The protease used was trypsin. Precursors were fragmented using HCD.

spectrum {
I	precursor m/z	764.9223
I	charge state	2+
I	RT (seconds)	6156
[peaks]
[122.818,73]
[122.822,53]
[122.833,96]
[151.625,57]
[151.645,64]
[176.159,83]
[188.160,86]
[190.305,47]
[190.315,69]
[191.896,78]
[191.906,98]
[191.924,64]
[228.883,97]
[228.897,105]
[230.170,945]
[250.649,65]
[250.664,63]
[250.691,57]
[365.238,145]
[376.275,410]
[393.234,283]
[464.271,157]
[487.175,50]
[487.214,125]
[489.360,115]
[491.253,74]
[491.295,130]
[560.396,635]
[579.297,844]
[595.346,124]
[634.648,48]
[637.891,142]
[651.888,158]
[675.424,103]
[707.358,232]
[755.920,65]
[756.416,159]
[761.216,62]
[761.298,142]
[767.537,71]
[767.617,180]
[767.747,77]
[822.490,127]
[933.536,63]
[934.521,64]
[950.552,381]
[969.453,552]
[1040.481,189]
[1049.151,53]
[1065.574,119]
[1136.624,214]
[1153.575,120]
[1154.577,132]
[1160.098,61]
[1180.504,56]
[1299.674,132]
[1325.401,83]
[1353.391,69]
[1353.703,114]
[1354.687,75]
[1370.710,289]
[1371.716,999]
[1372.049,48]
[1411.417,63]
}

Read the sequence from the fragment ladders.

Precursor m/z 764.9223 at 2+ works out to 1527.830 Da neutral mass.

Reading the y ions from the C-terminus, with water plus a proton (19.018) as the start:
y1 376.275: +357.257 = K(+229.16)
y2 489.360: +113.085 = L/I
y3 560.396: +71.036 = A
y4 675.424: +115.028 = D
y5 822.490: +147.066 = F
y6 950.552: +128.062 = Q
y7 1065.574: +115.022 = D
y8 1136.624: +71.050 = A
MH+ - last y ion: 392.21 = Y with the terminal +229.16

The b ladder begins at 1.007 (a proton) and is read from the N-terminus:
b1 393.234: +392.227 = Y with the terminal +229.16
b2 464.271: +71.037 = A
b3 579.297: +115.026 = D
b4 707.358: +128.061 = Q
b6 969.453: +262.095 = a gap that fits D + F, or M + M (order open)
b7 1040.481: +71.028 = A
b8 1153.575: +113.094 = L/I
Remainder from the last b ion to MH+ minus water: 357.25 = K(+229.16)

The assignment is [TMT6plex]-YADQFDALK[TMT6plex], and calculation gives its mass as 1527.834 Da. The ladders do not distinguish L from I.

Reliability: very high, 99%
Labelled peaks: 376.275: y1, 489.360: y2, 560.396: y3, 675.424: y4, 822.490: y5, 950.552: y6, 1065.574: y7, 1136.624: y8, 393.234: b1, 464.271: b2, 579.297: b3, 707.358: b4, 969.453: b6, 1040.481: b7, 1153.575: b8, 365.238: a1, 755.920: p-H2O^2+, 756.416: p-NH3^2+, 230.170: intact tag, 1154.577: b8 13C